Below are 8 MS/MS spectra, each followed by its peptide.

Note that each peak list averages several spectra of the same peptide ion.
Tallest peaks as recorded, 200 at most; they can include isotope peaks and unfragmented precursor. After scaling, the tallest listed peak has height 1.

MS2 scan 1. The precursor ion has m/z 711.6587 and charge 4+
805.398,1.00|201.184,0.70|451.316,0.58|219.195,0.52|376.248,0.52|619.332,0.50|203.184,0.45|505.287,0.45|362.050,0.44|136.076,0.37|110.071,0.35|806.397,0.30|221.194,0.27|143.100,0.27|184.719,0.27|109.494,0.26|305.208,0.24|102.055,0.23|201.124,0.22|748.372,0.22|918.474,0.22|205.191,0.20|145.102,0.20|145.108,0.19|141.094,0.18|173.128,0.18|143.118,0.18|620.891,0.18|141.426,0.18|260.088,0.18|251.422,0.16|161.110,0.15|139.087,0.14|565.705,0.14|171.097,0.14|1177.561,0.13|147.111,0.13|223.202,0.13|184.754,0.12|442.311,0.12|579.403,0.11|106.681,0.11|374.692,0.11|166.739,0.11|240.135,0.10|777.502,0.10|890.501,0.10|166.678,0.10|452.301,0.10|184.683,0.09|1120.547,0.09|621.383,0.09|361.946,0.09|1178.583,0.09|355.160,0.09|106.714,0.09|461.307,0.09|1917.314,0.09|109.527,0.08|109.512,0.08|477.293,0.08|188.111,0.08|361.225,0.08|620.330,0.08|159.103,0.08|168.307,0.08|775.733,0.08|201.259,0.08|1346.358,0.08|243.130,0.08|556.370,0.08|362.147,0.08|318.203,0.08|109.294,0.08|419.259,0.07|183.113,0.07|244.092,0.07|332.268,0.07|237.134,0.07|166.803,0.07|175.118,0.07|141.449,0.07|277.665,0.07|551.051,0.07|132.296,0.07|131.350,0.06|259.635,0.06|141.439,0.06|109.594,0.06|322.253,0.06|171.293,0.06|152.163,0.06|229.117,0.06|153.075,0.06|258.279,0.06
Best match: (itraq8)-AENEGLSDGLSLIEEVK(itraq8)K(itraq8) - 0.99
Annotated peaks: 102.055: immonium E | 260.088: internal-SDG | 305.208: tag ion | 376.248: b1+ | 442.311: y2++ | 451.316: y1+ | 477.293: a2+ | 505.287: b2+ | 556.370: y4++ | 619.332: b3+ | 620.330: b3+ 13C | 620.891: y5++ | 621.383: y5++ 13C | 748.372: b4+ | 777.502: y8++ | 805.398: b5+ | 806.397: b5+ 13C | 918.474: b6+ | 1120.547: b8+ | 1177.561: b9+ | 1178.583: b9+ 13C

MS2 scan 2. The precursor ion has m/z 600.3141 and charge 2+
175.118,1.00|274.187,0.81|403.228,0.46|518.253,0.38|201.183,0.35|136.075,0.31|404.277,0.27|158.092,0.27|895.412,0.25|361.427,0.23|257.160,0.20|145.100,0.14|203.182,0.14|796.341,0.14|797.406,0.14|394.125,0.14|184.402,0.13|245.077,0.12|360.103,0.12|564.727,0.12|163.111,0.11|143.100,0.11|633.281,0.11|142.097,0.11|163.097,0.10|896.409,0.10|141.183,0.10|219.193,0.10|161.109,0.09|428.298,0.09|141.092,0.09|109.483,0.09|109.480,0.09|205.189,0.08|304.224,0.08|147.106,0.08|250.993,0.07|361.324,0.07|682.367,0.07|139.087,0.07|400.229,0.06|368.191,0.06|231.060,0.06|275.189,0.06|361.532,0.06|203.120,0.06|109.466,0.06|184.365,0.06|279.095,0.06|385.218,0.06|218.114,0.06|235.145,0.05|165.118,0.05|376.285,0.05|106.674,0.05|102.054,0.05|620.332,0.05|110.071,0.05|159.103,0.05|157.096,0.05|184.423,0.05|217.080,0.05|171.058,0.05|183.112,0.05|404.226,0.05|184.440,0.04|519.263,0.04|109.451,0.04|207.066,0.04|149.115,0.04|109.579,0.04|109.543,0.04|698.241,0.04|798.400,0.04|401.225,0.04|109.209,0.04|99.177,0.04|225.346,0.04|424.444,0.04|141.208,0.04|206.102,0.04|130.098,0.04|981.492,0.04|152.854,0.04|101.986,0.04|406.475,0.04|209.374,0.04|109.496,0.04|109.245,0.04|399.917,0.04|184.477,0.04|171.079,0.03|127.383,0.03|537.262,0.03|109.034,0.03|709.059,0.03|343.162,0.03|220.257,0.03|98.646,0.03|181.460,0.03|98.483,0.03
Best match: (itraq8)-VYDDEVR - 0.99
Annotated peaks: 102.054: immonium E | 136.075: immonium Y | 158.092: y1-NH3+ | 175.118: y1+ | 217.080: internal-DE-CO | 231.060: internal-DD | 245.077: internal-DE | 257.160: y2-NH3+ | 274.187: y2+ | 275.189: y2+ 13C | 279.095: internal-YD | 360.103: internal-DDE | 376.285: a1+ | 385.218: y3-H2O+ | 394.125: internal-YDD | 403.228: y3+ | 404.226: y3+ 13C | 404.277: b1+ | 518.253: y4+ | 519.263: y4+ 13C | 633.281: y5+ | 682.367: b3+ | 796.341: y6+ | 797.406: b4+ | 798.400: b4+ 13C

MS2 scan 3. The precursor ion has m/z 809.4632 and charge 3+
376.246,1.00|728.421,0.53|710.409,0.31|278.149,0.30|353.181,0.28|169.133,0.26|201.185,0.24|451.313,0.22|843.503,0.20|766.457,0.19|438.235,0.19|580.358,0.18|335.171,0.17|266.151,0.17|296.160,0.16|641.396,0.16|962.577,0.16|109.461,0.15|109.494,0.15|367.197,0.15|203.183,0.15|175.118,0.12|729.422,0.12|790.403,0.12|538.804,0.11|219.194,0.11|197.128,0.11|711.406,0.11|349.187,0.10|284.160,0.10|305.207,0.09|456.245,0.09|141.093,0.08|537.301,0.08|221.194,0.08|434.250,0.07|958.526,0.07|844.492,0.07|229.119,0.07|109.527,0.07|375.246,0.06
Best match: (itraq8)-APPASPPTAAVEAPVSVEK(itraq8) - 0.90
Annotated peaks: 266.151: internal-PPA | 278.149: internal-PPT-H2O | 284.160: internal-PVS | 296.160: internal-PPT | 305.207: tag ion | 353.181: internal-PPAS | 367.197: internal-PPTA | 376.246: b1+ | 438.235: internal-PPTAA | 451.313: y1+ | 537.301: internal-PPTAAV | 580.358: y2+ | 710.409: b5-H2O+ | 711.406: b5-H2O+ 13C | 728.421: b5+ | 729.422: b5+ 13C | 766.457: y4+ | 962.577: y6+

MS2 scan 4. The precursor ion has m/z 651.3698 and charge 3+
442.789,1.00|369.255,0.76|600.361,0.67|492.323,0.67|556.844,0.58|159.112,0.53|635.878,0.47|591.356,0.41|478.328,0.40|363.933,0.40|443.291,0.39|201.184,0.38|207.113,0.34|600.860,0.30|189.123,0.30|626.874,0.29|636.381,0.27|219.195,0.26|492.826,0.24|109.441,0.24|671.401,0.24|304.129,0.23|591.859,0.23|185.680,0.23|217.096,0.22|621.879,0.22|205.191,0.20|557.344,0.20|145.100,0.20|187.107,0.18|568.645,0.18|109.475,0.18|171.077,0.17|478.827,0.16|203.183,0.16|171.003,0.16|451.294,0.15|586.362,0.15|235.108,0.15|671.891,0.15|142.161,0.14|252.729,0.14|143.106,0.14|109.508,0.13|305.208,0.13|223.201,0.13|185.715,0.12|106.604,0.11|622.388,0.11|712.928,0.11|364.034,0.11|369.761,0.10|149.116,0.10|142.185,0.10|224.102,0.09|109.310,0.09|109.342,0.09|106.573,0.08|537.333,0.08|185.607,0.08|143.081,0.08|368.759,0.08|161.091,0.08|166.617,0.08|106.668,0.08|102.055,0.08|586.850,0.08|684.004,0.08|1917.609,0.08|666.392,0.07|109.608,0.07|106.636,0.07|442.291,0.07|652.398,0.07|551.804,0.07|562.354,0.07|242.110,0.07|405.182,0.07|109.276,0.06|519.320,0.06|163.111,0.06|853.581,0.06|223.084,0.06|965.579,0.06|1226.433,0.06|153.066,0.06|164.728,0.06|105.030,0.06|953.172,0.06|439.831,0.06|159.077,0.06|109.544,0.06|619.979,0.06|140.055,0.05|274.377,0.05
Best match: (itraq8)-K(itraq8)FVESAATSFSVA - 0.99
Annotated peaks: 102.055: immonium E | 189.123: y2+ | 305.208: tag ion | 369.255: b1++ | 369.761: b1++ 13C | 442.789: b2++ | 443.291: b2++ 13C | 492.323: b3++ | 492.826: b3++ 13C | 556.844: b4++ | 557.344: b4++ 13C | 591.356: b5-H2O++ | 591.859: b5-H2O++ 13C | 600.361: b5++ | 600.860: b5++ 13C | 626.874: b6-H2O++ | 635.878: b6++ | 636.381: b6++ 13C | 671.401: b7++ | 671.891: b7++ 13C

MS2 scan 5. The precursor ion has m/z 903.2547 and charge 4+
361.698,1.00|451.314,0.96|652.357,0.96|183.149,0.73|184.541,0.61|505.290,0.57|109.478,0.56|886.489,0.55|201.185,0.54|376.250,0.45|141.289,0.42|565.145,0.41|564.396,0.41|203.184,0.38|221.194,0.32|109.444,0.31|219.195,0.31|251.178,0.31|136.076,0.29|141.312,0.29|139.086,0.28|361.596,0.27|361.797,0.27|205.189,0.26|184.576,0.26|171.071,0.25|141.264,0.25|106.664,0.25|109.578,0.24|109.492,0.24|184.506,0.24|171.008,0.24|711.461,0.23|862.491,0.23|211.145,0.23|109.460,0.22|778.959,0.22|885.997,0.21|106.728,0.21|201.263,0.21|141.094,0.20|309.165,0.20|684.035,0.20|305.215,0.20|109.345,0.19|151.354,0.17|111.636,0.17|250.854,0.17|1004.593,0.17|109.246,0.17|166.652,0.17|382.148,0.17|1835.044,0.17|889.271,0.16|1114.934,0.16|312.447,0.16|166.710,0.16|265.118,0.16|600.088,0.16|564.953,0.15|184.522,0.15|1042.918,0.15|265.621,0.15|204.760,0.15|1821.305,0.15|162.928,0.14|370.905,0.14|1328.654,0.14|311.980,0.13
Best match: (itraq8)-AEFPIFDK(itraq8)VDVNGPSTAPIYEFLK(itraq8) - 0.90
Annotated peaks: 136.076: immonium Y | 305.215: tag ion | 376.250: b1+ | 451.314: y1+ | 505.290: b2+ | 564.396: y2+ | 652.357: b3+ | 711.461: y3+ | 778.959: b8++ | 862.491: b5+ | 885.997: b10++ | 1004.593: internal-PIFDK(itraq8)V

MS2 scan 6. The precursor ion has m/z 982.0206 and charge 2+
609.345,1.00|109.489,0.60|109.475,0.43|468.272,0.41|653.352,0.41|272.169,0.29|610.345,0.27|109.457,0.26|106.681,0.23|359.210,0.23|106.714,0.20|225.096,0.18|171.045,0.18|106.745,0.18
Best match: (itraq8)-YGAGIGPGVYDIHSPR - 0.90
Annotated peaks: 225.096: internal-HS | 272.169: y2+ | 359.210: y3+ | 468.272: b1+ | 609.345: y5+ | 610.345: y5+ 13C | 653.352: b4+

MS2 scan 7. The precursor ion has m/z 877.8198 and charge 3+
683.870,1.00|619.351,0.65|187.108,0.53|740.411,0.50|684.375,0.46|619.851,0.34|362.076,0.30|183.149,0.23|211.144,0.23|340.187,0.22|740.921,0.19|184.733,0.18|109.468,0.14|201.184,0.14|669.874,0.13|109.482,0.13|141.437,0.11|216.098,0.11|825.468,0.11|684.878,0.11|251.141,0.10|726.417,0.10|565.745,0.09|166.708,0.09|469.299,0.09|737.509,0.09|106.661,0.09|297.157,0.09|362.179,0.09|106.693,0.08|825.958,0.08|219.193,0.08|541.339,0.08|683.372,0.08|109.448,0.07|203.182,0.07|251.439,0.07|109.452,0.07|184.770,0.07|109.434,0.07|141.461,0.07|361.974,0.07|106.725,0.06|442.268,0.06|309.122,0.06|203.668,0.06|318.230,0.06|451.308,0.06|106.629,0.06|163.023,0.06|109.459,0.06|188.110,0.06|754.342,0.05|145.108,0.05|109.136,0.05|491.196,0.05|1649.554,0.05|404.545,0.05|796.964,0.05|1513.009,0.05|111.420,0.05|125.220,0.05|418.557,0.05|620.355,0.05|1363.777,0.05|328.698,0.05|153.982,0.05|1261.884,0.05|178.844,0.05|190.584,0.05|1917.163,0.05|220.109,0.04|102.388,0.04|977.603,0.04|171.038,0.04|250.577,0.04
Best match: (itraq8)-K(itraq8)AEAGGDELLGLPLESQQPA - 0.90
Annotated peaks: 187.108: y2+ | 188.110: y2+ 13C | 297.157: y3-H2O+ | 340.187: internal-PLE | 469.299: b3++ | 619.351: b7++ | 619.851: b7++ 13C | 620.355: b7++ 13C2 | 683.870: b8++ | 684.375: b8++ 13C | 684.878: b8++ 13C2 | 737.509: b1+ | 740.411: b9++ | 740.921: b9++ 13C | 796.964: b10++ | 825.468: b11++ | 825.958: b11++ 13C

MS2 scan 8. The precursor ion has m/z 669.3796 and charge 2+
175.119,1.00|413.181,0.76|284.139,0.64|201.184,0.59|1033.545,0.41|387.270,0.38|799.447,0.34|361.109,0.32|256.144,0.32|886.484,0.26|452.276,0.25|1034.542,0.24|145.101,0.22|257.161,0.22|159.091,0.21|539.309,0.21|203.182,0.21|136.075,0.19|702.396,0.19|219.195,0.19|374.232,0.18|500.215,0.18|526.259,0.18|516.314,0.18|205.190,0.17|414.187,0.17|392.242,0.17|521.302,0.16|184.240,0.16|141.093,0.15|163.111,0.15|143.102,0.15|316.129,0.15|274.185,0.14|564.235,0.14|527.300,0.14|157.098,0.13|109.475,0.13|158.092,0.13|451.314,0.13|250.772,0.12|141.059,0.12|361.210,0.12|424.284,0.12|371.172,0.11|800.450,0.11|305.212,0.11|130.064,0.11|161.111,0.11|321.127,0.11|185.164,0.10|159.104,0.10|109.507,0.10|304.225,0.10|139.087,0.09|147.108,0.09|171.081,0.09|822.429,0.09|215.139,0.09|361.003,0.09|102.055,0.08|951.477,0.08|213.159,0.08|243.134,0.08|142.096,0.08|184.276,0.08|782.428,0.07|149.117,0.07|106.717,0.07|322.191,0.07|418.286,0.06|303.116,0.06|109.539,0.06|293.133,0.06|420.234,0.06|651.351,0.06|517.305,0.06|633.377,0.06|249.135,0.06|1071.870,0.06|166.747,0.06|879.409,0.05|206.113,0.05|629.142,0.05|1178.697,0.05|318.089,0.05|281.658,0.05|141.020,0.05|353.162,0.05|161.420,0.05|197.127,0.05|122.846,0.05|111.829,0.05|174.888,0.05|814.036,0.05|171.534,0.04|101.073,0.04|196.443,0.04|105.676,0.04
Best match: (itraq8)-FSPWEIVR - 0.99
Annotated peaks: 102.055: immonium E | 158.092: y1-NH3+ | 159.091: immonium W | 175.119: y1+ | 257.161: y2-NH3+ | 274.185: y2+ | 305.212: tag ion | 353.162: internal-SPW-H2O | 371.172: internal-SPW | 387.270: y3+ | 413.181: internal-PWE | 414.187: internal-PWE 13C | 424.284: a1+ | 452.276: b1+ | 500.215: internal-SPWE | 516.314: y4+ | 521.302: b2-H2O+ | 526.259: internal-PWEI | 539.309: b2+ | 702.396: y5+ | 782.428: y6-NH3+ | 799.447: y6+ | 800.450: y6+ 13C | 822.429: b4+ | 886.484: y7+ | 951.477: b5+

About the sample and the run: The sample was taken from Arabidopsis thaliana. Fragmentation was done with HCD.